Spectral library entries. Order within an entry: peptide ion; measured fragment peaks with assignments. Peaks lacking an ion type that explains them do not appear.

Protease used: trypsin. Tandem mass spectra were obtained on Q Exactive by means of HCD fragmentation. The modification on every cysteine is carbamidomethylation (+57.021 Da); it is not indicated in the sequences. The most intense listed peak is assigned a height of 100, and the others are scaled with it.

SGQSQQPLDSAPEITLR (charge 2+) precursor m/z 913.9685
145.061  2.3 b2
175.119  7.0 y1
186.087  2.1 int GQ
198.087  1.8 int QS-H2O
216.098  6.3 int QS
257.124  3.3 int QQ
273.119  9.8 b3
288.203  3.0 y2
342.141  4.6 b4-H2O
344.156  7.1 int QSQ
360.150  6.6 b4
389.250  11.2 y3
401.176  2.2 int GQSQ
470.199  7.4 b5-H2O
471.185  4.9 b5-NH3
488.209  10.7 b5
502.334  3.8 y4
598.256  10.1 b6-H2O
599.244  11.1 b6-NH3
606.336  2.7 y11++
616.267  19.5 b6
661.358  3.9 y12-H2O++
728.430  24.8 y6
799.468  8.1 y7
826.408  2.2 b8
886.499  17.1 y8
941.427  2.0 b9
1001.525  10.9 y9
1081.492  1.8 b11-H2O
1099.502  2.6 b11
1114.610  4.3 y10
1193.652  2.5 y11-H2O
1211.661  100.0 y11
1321.706  2.1 y12-H2O
1322.697  7.1 y12-NH3
1339.723  11.7 y12
1554.810  3.0 y14
Estimated probability: 0.99

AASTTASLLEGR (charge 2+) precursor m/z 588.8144
84.045  11.5 imm. E-H2O
86.097  22.7 imm. L/I
115.087  45.7 a2
143.081  62.4 b2
159.076  6.9 int AS
161.092  6.8 int ST-CO
171.076  11.9 int ST-H2O
173.092  7.4 int TA
173.128  65.3 int SL-CO
175.119  14.5 y1
189.086  12.5 int ST
201.123  34.4 int SL
212.102  11.4 b3-H2O
230.113  18.3 b3
232.140  31.2 y2
254.148  12.3 int ASL-H2O
272.159  16.6 int ASL
313.150  20.5 b4-H2O
361.183  21.7 y3
414.197  15.7 b5-H2O
414.734  11.4 y8-H2O++
474.266  40.6 y4
674.381  100.0 y6
745.420  91.1 y7
846.467  70.2 y8
947.516  29.0 y9
1034.540  33.6 y10
Estimated probability: 0.99

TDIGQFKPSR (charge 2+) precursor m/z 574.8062
84.045  3.2 imm. Q-NH3
84.082  3.4 imm. K-NH3
86.097  65.4 imm. L/I
101.071  8.5 imm. Q
143.118  5.7 int IG-CO
171.112  3.8 int IG
175.119  11.2 y1
186.087  4.7 int GQ
189.086  7.0 a2
201.123  5.1 int DI-CO
217.082  33.2 b2
229.118  2.8 int DI
262.151  3.2 y2
276.170  3.8 int FK
299.171  7.5 int IGQ
330.167  7.3 b3
359.203  53.8 y3
372.710  8.0 y6-H2O++
373.206  7.0 y6-NH3++
381.716  5.0 y6++
387.187  5.2 b4
410.227  42.9 y7++
458.255  5.4 y8-NH3++
466.769  100.0 y8++
487.299  22.3 y4
497.233  2.6 b5-H2O
515.245  6.0 b5
524.282  14.6 y9++
565.802  9.7 parent-H2O++
566.297  9.7 parent-NH3++
634.367  36.8 y5
644.303  2.5 b6-H2O
762.423  13.3 y6
802.416  6.1 y7-NH3
819.446  51.9 y7
932.533  11.7 y8
Estimated probability: 0.99